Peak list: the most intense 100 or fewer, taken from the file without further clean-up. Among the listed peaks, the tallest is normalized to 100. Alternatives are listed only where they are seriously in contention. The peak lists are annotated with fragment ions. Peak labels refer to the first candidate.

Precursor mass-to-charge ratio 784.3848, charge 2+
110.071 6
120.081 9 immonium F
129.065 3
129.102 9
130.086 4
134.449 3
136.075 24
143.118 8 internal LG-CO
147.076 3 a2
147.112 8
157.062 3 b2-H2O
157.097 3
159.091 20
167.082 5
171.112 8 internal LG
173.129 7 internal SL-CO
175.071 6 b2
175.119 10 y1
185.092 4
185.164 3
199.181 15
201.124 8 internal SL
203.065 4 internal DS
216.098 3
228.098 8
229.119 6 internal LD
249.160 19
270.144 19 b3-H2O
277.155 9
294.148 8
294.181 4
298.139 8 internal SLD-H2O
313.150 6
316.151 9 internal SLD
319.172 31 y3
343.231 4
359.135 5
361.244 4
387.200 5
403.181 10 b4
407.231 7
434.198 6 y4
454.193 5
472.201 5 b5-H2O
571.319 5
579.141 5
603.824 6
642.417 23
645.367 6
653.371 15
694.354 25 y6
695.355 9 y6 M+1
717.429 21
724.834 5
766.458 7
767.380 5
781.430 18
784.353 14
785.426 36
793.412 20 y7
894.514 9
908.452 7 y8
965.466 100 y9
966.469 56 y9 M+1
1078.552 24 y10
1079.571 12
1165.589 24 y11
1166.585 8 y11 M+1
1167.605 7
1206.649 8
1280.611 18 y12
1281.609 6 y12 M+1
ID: SSLDSLGDVFLDSGR
P(correct): 99%
Modified residues: none
Formula: C66H106N18O26
Error: +1.6 ppm
Share of listed intensity explained: 53%
Protein: Nuclear mitotic apparatus protein 1 (NUMA1, Q14980)
Taxon: Homo sapiens
Order taken from the database: F10-L11, S13-G14

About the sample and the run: Species: Homo sapiens. Spectra were acquired by HCD fragmentation.